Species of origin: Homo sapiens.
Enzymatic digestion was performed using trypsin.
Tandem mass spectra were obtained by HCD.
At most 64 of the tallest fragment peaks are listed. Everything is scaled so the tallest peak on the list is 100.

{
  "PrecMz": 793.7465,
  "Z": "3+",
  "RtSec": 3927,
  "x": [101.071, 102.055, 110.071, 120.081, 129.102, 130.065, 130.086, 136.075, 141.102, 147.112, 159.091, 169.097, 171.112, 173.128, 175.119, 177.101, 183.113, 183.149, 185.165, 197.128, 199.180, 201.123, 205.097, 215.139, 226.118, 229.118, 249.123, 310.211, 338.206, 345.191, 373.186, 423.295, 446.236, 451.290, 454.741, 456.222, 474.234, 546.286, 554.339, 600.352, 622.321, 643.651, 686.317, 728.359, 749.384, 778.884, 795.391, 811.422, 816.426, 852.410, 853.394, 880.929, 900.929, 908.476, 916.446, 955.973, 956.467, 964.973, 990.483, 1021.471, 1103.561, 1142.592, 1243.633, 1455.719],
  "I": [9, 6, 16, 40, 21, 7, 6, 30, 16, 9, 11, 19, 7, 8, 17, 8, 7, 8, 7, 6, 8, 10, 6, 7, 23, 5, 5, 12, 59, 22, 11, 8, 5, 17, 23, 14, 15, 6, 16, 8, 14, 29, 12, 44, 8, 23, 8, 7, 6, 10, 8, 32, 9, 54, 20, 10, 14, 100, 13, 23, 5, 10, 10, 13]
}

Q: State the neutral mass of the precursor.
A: 2378.218 Da, the result of (m/z minus 1.00728) times 3.

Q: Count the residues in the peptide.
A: Residues: 22.

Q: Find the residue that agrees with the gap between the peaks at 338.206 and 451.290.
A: A gap of 113.084 fits leucine or isoleucine (L/I), residue mass 113.084.

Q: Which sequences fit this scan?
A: [Gln->pyro-Glu]-QILLPAGFTPDTPHPPC[Carbamidomethyl]PPGRK (99%)

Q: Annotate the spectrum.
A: 101.07 [immonium Q], 110.07 [immonium H], 120.08 [immonium F], 129.10 [y1-H2O], 130.09 [y1-NH3], 141.10 [PA-CO internal], 147.11 [y1], 169.10 [PA internal], 177.10 [GF-CO internal], 197.13 [a2], 205.10 [GF internal], 226.12 [PAG internal], 249.12 [FT internal], 310.21 [a3], 338.21 [b3], 373.19 [PAGF internal], 423.30 [a4], 451.29 [b4], 454.74 [y8²⁺], 474.23 [PAGFT internal], 554.34 [y5], 622.32 [y11²⁺], 728.36 [y13²⁺], 778.88 [y14²⁺], 811.42 [y7], 852.41 [y15²⁺], 880.93 [y16²⁺], 908.48 [y8], 916.45 [y17²⁺], 955.97 [y18-H2O²⁺], 956.47 [y18-NH3²⁺], 964.97 [y18²⁺], 1142.59 [y10], 1243.63 [y11], 1455.72 [y13]

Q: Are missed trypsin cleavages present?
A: The number of missed sites is 1: after R21.

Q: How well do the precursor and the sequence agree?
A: The m/z calculates to 793.7475, so the error is -1.2 ppm.